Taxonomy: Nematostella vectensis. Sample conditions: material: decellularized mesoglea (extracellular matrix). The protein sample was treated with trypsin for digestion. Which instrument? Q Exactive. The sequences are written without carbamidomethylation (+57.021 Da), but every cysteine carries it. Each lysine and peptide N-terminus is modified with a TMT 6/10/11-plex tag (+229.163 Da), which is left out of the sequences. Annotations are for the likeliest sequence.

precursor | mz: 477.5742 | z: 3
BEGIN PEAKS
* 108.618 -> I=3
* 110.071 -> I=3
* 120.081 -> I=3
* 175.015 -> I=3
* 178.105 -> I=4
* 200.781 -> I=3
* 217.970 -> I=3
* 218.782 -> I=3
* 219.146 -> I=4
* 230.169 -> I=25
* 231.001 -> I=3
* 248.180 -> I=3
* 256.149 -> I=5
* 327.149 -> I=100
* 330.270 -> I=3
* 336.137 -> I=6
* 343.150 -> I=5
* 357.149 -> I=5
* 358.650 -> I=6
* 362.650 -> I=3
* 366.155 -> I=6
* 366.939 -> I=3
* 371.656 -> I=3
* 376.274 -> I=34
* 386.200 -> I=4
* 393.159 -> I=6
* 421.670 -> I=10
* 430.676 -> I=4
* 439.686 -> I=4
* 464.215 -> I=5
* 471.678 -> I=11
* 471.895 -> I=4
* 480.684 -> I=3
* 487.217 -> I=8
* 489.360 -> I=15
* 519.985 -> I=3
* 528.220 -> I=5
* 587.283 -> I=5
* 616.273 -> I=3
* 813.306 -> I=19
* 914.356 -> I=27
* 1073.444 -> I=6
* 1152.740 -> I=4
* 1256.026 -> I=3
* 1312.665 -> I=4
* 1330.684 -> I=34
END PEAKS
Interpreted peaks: {"y1 +K": 376.27, "y2 +L": 489.36, "b4": 813.31, "precursor-NH3^3": 471.90, "cleaved tag": 230.17}
Likeliest peptide: EM[Oxidation]M[Oxidation]CELK
Conf.: good, 95%
Chemical formula: C53[13C]8H105N11[15N]2O19S3; Monoisotopic mass: 1429.7021 Da; Mass error: -0.9 ppm; Cleavages seen: 3 of 6; Observed mass: 1429.701 Da; Stretches of unproven order: E1-C4